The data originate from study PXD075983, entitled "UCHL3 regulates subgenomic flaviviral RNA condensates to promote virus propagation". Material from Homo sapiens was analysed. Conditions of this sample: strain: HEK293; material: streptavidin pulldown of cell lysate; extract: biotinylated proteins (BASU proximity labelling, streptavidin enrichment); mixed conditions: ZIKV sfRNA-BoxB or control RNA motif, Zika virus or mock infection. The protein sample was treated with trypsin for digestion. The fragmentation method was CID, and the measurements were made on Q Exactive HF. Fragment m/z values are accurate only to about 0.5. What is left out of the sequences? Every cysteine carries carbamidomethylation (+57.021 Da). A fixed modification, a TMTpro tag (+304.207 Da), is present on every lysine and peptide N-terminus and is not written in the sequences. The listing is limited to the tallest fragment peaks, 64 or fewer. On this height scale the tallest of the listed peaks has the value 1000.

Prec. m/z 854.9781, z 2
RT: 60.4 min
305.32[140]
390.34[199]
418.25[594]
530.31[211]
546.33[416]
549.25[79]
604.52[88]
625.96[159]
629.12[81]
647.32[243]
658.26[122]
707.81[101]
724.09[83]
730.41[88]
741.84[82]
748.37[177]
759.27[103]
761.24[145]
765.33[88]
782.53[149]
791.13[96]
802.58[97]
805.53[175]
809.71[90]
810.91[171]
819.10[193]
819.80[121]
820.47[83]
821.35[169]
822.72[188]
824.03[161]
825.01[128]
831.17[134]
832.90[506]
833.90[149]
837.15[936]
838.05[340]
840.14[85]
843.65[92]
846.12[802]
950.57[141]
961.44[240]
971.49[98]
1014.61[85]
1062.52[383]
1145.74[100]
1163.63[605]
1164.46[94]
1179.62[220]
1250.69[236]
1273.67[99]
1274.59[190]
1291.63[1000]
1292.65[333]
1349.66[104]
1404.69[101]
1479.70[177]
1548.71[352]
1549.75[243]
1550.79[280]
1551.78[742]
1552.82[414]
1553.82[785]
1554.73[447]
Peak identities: y_5 = 530.31, y_6 = 658.26, y_7 = 759.27, y_9 = 961.44, y_10 = 1062.52, y_11 = 1163.63, y_12 = 1291.63, b_1 = 418.25, b_2 = 546.33, b_3 = 647.32, b_4 = 748.37, b_6 = 950.57, b_8 = 1179.62, b_9 = 1250.69, b_10 = 1349.66, y_12-H2O = 1273.67, y_12-NH3 = 1274.59, b_4-H2O = 730.41, a_1 = 390.34, parent-H2O 2+ = 846.12, y_11 iso1 = 1164.46, y_12 iso1 = 1292.65
Possible peptides:
1) IQTTTTTQAVQGR, 0.99
Molecular formula: C65[13C]7H126N20[15N]2O25 | Calculated mass: 1707.9440 Da | Error: -1.4 ppm | Intensity explained: 42% | Backbone bonds with an ion: 9 of 12 | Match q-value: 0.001 | Protein: Neurobeachin (NBEA, Q8NFP9) | Protein's organism: Homo sapiens | Measured neutral mass: 1707.942 Da